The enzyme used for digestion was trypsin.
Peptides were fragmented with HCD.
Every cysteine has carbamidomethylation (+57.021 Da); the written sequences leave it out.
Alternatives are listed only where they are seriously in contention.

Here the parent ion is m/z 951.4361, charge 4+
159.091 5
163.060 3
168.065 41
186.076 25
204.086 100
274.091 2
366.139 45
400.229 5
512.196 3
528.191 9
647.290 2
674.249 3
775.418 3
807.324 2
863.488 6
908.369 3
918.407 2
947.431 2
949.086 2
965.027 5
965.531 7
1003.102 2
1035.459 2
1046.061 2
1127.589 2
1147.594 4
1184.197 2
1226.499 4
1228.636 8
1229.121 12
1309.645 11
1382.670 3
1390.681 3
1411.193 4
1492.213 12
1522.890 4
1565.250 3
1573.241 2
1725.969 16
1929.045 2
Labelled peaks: no ion series assigned
Suggested sequence: no confident match
Neutral mass: 3801.715 Da